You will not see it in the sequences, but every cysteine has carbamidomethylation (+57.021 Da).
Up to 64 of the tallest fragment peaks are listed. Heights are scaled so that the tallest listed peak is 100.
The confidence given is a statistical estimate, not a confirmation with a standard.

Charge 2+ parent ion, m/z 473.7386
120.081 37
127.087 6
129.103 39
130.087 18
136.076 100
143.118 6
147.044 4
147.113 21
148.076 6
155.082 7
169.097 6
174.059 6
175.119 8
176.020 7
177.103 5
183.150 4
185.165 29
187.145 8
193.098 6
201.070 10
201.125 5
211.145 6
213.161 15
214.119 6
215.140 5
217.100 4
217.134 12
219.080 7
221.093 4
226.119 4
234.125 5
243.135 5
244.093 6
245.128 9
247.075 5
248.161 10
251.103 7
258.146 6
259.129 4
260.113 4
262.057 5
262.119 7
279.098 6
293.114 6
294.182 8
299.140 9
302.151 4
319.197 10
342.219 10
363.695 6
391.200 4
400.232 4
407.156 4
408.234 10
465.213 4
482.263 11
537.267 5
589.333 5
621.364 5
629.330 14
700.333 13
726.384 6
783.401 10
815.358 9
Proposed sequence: YGPFYATK, 0.99
Modified residues: none
Monoisotopic mass: 945.4596 Da
Precursor mass error: +3.2 ppm
Matched intensity: 52%
Bond coverage: 7 of 7
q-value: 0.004
Precursor neutral mass: 945.463 Da
Peak annotations:
| m/z | ion |
|---|---|
| 120.081 | immonium F |
| 127.087 | int GP-CO |
| 129.103 | y1-H2O |
| 130.087 | y1-NH3 |
| 136.076 | immonium Y |
| 147.113 | y1 |
| 155.082 | int GP |
| 193.098 | a2 |
| 217.134 | int PF-CO |
| 221.093 | b2 |
| 245.128 | int PF |
| 248.161 | y2 |
| 302.151 | int GPF |
| 319.197 | y3 |
| 363.695 | y6++ |
| 465.213 | b4 |
| 482.263 | y4 |
| 629.330 | y5 |
| 726.384 | y6 |
| 783.401 | y7 |

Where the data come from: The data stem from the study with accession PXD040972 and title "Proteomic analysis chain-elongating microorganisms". Experimental condition: organism: Clostridium kluyveri-dominated enrichment culture; material: cell pellet; medium: mineral medium. Protein digestion was performed with trypsin. Measured on Q Exactive (HCD).